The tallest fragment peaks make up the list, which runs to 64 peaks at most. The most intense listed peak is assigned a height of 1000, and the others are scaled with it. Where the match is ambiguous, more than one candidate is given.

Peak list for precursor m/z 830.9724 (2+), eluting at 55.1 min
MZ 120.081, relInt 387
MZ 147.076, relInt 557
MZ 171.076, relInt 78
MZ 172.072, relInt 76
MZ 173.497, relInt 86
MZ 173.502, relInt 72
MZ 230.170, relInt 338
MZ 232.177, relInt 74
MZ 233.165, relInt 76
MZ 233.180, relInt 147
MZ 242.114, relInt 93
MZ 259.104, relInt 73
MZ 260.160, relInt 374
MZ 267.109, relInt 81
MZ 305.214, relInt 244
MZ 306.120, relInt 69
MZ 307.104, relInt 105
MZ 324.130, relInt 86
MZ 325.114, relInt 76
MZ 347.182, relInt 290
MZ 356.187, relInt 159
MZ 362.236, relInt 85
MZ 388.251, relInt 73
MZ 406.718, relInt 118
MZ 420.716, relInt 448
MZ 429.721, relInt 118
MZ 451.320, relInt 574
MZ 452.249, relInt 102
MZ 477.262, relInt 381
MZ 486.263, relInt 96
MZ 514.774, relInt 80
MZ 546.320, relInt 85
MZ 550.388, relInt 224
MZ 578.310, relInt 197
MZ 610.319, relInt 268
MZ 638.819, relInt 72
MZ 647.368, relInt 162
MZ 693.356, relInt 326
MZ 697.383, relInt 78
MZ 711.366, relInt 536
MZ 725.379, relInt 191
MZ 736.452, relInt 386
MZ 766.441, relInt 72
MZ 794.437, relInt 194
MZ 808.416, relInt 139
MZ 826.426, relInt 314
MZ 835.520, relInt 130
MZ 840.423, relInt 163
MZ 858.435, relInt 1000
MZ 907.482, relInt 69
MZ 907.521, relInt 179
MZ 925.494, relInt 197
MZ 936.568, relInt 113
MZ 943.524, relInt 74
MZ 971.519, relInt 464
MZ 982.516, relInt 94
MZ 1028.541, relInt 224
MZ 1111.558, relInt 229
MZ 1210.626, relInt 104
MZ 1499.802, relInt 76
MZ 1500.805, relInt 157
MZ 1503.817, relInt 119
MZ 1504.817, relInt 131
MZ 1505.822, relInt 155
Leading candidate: (tmtpro)-GDTFTVGEVK(tmtpro), 99%
Mods: a TMTpro tag on the N-terminus and a TMTpro tag on K10; Calculated monoisotopic mass: 1659.9329 Da; Backbone bonds with an ion: 9 of 9; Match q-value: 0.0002; Protein match: DNA topoisomerase (Top3b, D4A9Z2); Protein positions: 473-482; Taxon: Rattus norvegicus; Measured neutral mass: 1659.930 Da; Residues the ladder does not order: none
Labelled peaks: 451.32: y1, 120.08: immonium F, 736.45: y4, 477.26: b2, 826.43: b5, 305.21: cleaved tag, 1111.56: b8, 550.39: y2, 925.49: b6, 578.31: b3, 725.38: b4, 808.42: b5-H2O, 835.52: y5, 936.57: y6, 1210.63: b9, 982.52: b7, 362.24: b1, 697.38: a4, 907.48: b6-H2O

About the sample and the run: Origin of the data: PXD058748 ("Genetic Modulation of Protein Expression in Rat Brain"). The analysed material came from Rattus norvegicus. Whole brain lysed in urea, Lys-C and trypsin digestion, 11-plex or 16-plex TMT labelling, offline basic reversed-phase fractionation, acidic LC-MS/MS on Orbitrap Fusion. Cleavage enzyme: trypsin. Note that the data were acquired on Orbitrap Fusion with HCD fragmentation.